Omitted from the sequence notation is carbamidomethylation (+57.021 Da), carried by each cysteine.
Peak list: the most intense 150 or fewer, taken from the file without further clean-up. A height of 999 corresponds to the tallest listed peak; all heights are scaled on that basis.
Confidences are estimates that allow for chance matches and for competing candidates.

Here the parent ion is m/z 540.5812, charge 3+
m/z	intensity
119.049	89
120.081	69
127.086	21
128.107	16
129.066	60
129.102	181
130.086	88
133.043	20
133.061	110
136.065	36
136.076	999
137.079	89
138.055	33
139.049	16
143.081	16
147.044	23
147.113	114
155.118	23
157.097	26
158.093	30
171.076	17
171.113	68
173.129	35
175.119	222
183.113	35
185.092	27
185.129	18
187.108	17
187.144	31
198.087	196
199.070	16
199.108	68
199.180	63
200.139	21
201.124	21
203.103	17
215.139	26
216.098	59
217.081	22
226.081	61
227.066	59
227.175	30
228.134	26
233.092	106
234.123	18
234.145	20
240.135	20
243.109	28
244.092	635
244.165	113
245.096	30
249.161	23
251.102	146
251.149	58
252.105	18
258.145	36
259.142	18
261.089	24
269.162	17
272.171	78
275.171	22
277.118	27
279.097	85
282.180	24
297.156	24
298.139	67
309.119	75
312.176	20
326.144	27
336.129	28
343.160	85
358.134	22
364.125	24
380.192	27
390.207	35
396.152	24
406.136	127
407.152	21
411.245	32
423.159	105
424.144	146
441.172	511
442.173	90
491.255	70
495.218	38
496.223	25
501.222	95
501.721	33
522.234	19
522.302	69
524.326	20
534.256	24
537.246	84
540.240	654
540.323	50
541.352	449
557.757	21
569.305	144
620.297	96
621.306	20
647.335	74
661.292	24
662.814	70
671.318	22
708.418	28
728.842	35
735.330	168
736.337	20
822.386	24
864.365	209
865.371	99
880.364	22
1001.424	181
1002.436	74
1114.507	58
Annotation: 175.12 = y1 | 390.21 = y3 | 491.26 = y4 | 620.30 = y5 | 735.33 = y6 | 864.37 = y7 | 1001.42 = y8 | 501.22 = y8++ | 1114.51 = y9 | 557.76 = y9++ | 671.32 = y11++ | 728.84 = y12++ | 279.10 = b2 | 407.15 = b3 | 158.09 = y1-NH3 | 662.81 = y11-NH3++ | 261.09 = b2-H2O | 251.10 = a2 | 343.16 = internal DQV | 380.19 = internal LHE | 495.22 = internal LHED | 136.08 = imm. Y | 137.08 = imm. Y M+1 | 252.11 = a2 M+1 | 496.22 = internal LHED M+1 | 501.72 = y8++ M+1 | 621.31 = y5 M+1 | 736.34 = y6 M+1 | 865.37 = y7 M+1 | 1002.44 = y8 M+1
Proposed sequence: YDQVLHEDETTNR
How sure: confident, 99%
Elemental formula: C67H102N20O27 | Monoisotopic mass: 1618.7223 Da | Explained intensity: 34% | Bond coverage: 11 of 12 | Source protein: Guanine nucleotide-binding protein G(o) subunit alpha (Gnao1, P18872) | Species: Mus musculus | Precursor neutral mass: 1618.722 Da | Order taken from the database: T11-N12

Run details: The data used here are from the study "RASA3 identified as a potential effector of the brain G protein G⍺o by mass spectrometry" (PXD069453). Sample from Mus musculus. Conditions of this sample: material: whole brain lysate immunoprecipitate; treatment: anti-Gαo IP, GTPγS; dose: 100 µM nucleotide; extract: gel plug in-gel tryptic digest. Protease: trypsin. Acquisition was done on Q Exactive Plus.